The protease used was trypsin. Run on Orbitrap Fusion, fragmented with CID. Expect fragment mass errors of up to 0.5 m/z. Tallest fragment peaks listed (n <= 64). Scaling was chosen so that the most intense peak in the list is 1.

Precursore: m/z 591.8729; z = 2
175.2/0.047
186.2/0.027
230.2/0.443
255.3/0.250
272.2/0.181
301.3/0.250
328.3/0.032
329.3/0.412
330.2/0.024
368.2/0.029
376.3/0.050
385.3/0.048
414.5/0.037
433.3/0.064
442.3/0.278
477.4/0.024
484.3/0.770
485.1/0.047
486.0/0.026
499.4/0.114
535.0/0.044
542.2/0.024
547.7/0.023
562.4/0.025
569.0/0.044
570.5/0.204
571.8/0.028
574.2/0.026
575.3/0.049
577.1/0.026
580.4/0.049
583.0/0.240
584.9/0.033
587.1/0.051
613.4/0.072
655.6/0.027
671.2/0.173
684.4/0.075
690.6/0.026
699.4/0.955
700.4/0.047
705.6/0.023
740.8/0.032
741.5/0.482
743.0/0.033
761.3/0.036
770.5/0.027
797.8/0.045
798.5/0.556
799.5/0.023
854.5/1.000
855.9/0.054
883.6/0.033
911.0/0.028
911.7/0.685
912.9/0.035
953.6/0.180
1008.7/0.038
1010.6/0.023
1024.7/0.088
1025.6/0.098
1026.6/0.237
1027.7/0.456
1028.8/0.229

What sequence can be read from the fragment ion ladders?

Since the precursor at m/z 591.8729 has charge 2+, its neutral mass is 1181.731 Da.

Beginning at water plus a proton (19.018), read the y ions from the C-terminus:
y1 175.2: +156.2 = R
y2 272.2: +97.0 = P
y3 385.3: +113.1 = L/I
y4 484.3: +99.0 = V
y5 613.4: +129.1 = E
y6 684.4: +71.0 = A
y7 741.5: +57.1 = G
y8 854.5: +113.0 = L/I
From: last y ion; to: whole peptide (MH+); difference: 328.2 = V with the terminal +229.16

The b series goes from the N-terminus, and its starting value is a proton (1.007):
b1 329.3: +328.3 = V with the terminal +229.16
b2 442.3: +113.0 = L/I
b3 499.4: +57.1 = G
b4 570.5: +71.1 = A
b5 699.4: +128.9 = E
b6 798.5: +99.1 = V
b7 911.7: +113.2 = L/I
b8 1008.7: +97.0 = P
From: last b ion; to: whole peptide (MH+ - H2O); difference: 156.0 = R

We match the spectrum to [+229.1629]-VLGAEVIPR, calculated mass 1181.733 Da. Note that the steps do not separate L from I.

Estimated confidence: 0.99
Fragment assignments: 175.2 [y1] | 272.2 [y2] | 385.3 [y3] | 484.3 [y4] | 613.4 [y5] | 684.4 [y6] | 741.5 [y7] | 854.5 [y8] | 329.3 [b1] | 442.3 [b2] | 499.4 [b3] | 570.5 [b4] | 699.4 [b5] | 798.5 [b6] | 911.7 [b7] | 1008.7 [b8] | 255.3 [y2-NH3] | 368.2 [y3-NH3] | 301.3 [a1] | 414.5 [a2] | 883.6 [a7] | 583.0 [precursor-H2O(2+)] | 485.1 [y4 13C] | 700.4 [b5 13C] | 799.5 [b6 13C]